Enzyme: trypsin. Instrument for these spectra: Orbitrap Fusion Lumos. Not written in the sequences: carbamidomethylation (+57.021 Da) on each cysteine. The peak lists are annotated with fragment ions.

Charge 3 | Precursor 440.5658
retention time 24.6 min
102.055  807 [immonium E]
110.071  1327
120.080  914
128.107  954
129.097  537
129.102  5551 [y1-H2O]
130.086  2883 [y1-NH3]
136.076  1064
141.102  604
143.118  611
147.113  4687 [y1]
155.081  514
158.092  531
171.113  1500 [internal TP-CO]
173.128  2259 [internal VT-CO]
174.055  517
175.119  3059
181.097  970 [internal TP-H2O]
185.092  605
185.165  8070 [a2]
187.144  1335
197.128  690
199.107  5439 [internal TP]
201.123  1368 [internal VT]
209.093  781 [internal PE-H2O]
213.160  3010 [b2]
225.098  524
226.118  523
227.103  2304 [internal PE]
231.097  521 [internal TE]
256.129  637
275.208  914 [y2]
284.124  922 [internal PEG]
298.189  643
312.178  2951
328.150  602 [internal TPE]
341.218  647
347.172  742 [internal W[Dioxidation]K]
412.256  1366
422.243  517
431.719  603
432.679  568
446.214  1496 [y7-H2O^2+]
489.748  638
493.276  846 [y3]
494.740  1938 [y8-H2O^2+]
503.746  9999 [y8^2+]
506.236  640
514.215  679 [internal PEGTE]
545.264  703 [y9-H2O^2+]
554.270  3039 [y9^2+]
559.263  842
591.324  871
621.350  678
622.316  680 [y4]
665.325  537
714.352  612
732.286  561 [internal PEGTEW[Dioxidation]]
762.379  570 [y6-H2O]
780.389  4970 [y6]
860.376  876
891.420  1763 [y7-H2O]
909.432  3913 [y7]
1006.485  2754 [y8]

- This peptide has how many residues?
  Its length is 11 residues.

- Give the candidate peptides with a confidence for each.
  #1 IVTPEGTEW[Dioxidation]KK	probable

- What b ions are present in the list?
  b2.

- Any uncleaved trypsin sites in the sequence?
  The missed-cleavage count is 1, with no cut after K10.

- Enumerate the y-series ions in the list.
  y1, y2, y3, y4, y6, y7, y8 and y9.